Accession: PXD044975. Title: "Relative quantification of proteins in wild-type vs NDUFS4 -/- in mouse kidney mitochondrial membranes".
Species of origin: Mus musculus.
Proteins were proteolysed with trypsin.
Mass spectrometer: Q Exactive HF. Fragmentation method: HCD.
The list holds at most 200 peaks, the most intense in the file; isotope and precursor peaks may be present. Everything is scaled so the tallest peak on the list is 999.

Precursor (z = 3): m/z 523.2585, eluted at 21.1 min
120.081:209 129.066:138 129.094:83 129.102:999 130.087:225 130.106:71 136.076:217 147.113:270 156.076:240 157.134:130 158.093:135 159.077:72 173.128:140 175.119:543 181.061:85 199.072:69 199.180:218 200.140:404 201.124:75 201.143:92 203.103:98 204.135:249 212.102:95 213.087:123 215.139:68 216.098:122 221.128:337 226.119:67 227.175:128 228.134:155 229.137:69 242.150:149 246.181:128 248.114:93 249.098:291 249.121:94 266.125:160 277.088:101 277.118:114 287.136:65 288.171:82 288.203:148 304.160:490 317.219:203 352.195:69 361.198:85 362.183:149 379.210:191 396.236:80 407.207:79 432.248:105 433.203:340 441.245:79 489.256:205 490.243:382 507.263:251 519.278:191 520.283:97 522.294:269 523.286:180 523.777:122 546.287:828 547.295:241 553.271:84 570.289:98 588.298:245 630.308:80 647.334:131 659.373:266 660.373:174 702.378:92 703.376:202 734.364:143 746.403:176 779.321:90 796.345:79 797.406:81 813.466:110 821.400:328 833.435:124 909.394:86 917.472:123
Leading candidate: KTGTAEM[Oxidation]SSILEER
Confidence in the match: very high, 99%
PTMs: oxidation on M7
Chemical formula: C63H110N18O26S
Precursor mass error: -1.4 ppm
Intensity explained: 29%
Bonds covered: 8 of 13
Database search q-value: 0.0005
Protein: ATP synthase F(1) complex subunit alpha, mitochondrial (Atp5f1a, Q03265)
Observed mass: 1566.754 Da
Specificity: one end was not made by the enzyme
Peak labels:
* 158.093 = y1-NH3
* 175.119 = y1
* 221.128 = b5-H2O^2
* 287.136 = y2-NH3
* 304.160 = y2
* 433.203 = y3
* 441.245 = b5-H2O
* 546.287 = y4
* 547.295 = y4 13C
* 570.289 = b6-H2O
* 588.298 = b6
* 659.373 = y5
* 660.373 = y5 13C
* 746.403 = y6
* 833.435 = y7
* 909.394 = b9